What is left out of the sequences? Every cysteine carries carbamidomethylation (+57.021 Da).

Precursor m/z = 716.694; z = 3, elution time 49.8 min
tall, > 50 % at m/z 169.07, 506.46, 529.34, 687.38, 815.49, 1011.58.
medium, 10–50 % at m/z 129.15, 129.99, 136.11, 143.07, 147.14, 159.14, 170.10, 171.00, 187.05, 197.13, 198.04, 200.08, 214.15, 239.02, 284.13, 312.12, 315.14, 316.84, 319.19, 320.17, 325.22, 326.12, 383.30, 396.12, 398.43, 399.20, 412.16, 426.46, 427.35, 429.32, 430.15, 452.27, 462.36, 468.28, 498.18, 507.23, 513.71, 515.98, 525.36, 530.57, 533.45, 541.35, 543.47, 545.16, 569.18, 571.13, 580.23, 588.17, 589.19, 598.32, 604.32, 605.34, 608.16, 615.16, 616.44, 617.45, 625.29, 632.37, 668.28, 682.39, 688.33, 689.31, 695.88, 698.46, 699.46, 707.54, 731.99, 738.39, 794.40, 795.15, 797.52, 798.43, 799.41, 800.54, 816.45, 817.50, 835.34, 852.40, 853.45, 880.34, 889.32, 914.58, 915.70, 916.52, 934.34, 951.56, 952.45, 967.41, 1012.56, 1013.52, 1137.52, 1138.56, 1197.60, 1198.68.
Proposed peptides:
1. VAAENM[Oxidation]YGVGEPVQASPITAK (prob. 99%)
Mods: oxidation on M6
Backbone bonds with an ion: 12 of 20
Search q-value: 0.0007
Measured neutral mass: 2147.060 Da
Stretches of unproven order: V1-M6, Y7-G8, P17-I18, T19-A20
Fragment annotation: y1-H2O 129.15, imm(Y) 136.11, y1 147.14, a3 214.15, y3 319.19, y10 2+ 506.46, y5 529.34, b11 2+ 569.18, y11 2+ 571.13, a6 604.32, y6 616.44, y6 isotope 617.45, b6 632.37, y7 687.38, y7 isotope 688.33, y8-H2O 797.52, y8-NH3 798.43, y8-NH3 isotope 799.41, y8 815.49, y8 isotope 816.45, b8-NH3 835.34, b8 852.40, b8 isotope 853.45, y9 914.58, y10 1011.58, y10 isotope 1012.56, b11 1137.52, b11 isotope 1138.56, y12 1197.60, y12 isotope 1198.68

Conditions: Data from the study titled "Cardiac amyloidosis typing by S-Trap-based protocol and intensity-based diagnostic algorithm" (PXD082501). Sample from Homo sapiens. Recorded for this sample: material: endomyocardial biopsy, amyloid-rich microdissected area; clinical group: cardiac amyloidosis; extract: S-Trap tryptic digest. Proteolysis was carried out with trypsin. The measurements used Orbitrap Fusion as the mass spectrometer and HCD for fragmentation. Fragment m/z values are accurate only to about 0.5.